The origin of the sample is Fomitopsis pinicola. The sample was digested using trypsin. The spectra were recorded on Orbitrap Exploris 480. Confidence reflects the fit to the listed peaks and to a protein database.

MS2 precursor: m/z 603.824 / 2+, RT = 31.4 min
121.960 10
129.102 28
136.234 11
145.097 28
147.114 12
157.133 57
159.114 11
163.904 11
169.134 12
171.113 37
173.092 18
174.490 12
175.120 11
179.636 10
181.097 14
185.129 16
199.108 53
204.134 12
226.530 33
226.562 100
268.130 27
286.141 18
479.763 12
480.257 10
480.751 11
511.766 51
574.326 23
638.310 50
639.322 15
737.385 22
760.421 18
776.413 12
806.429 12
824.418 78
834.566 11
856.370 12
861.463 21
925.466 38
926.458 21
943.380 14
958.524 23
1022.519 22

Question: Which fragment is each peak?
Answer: 147.114: y1+ +K | 480.257: y4+ +SM(+15.99)V | 638.310: y6+ +SA | 737.385: y7+ +V | 824.418: y8+ +S | 925.466: y9+ +T | 1022.519: y10+ +P | 511.766: y10++ | 185.129: b2+ +AL | 129.102: y1-H2O+ | 760.421: y8-CH4SO+ | 861.463: y9-CH4SO+ | 958.524: y10-CH4SO+ | 479.763: y10-CH4SO++ | 157.133: a2+ | 268.130: int PTS-H2O | 286.141: int PTS

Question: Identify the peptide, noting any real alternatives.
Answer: ALPTSVSASM(+15.99)VK
How sure: 99%

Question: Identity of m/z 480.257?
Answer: The peak at m/z 480.257 is assigned to y4+, which represents the last 4 residues (SMVK), charge 1+.

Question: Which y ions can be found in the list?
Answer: y1, y4, y6, y7, y8, y9 and y10.

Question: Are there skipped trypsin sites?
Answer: No site was missed.